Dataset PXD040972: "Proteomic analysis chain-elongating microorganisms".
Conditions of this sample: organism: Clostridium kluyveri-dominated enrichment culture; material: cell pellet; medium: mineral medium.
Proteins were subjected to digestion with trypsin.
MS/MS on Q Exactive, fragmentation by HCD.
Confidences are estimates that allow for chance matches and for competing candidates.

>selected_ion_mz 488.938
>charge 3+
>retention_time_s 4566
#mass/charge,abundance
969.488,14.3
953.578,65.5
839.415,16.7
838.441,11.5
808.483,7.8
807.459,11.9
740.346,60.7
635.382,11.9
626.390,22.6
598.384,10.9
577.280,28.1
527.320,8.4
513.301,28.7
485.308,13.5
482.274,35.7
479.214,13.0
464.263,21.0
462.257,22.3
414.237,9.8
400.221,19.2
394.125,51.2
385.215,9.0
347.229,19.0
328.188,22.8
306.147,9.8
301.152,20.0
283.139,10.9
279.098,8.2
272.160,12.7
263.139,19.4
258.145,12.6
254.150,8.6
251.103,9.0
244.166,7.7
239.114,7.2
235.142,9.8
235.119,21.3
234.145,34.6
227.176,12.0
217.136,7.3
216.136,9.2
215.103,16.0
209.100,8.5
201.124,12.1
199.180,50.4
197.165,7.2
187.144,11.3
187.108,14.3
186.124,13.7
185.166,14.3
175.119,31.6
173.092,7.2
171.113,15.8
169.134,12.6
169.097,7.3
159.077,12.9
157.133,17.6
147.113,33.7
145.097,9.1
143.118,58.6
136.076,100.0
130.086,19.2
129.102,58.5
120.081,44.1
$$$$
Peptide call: GKDVLIVYDDLSK [confident, 99%]
Monoisotopic mass: 1463.7872 Da
Explained intensity: 46%
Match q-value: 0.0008
Order not shown by the fragments: G1-K2
Peak assignments: y1-H2O (129.10) | y1-NH3 (130.09) | imm. Y (136.08) | y1 (147.11) | b2-NH3 (169.10) | b2 (186.12) | y2-H2O (216.14) | y2 (234.15) | b3-H2O (283.14) | b3 (301.15) | internal-DVL (328.19) | y3 (347.23) | internal-YDD (394.13) | b4 (400.22) | y4 (462.26) | a5 (485.31) | b5 (513.30) | y5 (577.28) | b6 (626.39) | y6 (740.35) | y7 (839.42)